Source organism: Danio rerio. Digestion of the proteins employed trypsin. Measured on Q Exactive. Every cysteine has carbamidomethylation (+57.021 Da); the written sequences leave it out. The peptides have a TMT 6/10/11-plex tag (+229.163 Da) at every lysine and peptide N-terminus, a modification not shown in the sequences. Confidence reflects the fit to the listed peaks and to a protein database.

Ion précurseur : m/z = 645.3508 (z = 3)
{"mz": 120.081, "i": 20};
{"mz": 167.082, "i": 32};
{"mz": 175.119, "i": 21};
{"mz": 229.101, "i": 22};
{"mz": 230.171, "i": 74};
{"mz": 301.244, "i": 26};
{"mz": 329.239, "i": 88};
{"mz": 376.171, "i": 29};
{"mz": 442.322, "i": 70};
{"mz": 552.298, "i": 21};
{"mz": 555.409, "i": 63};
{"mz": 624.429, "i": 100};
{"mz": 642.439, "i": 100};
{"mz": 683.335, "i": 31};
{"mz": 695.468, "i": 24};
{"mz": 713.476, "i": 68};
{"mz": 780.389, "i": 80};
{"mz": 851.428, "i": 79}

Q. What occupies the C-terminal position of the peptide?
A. Valine, symbol V.

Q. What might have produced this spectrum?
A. VIISAPSADAPMFVMGV
Estimated confidence: fairly high

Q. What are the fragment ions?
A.
- 624.429: b4-H2O+
- 642.439: b4+
- 329.239: b1+
- 780.389: y7+
- 851.428: y8+
- 230.171: tag ion
- 442.322: b2+
- 713.476: b5+
- 555.409: b3+
- 683.335: y6+
- 376.171: internal PMF
- 301.244: a1+
- 695.468: b5-H2O+
- 229.101: internal PM
- 120.081: imm. F

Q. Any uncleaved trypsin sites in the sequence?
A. Zero missed sites.

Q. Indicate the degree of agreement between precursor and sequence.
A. By calculation the m/z is 645.3491, which means an error of +2.6 ppm.

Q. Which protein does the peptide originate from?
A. Glyceraldehyde-3-phosphate dehydrogenase (gapdh, Q5XJ10), residues 117 to 133.

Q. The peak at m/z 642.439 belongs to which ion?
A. m/z 642.439: b4+, the first 4 residues (VIIS), charge 1+.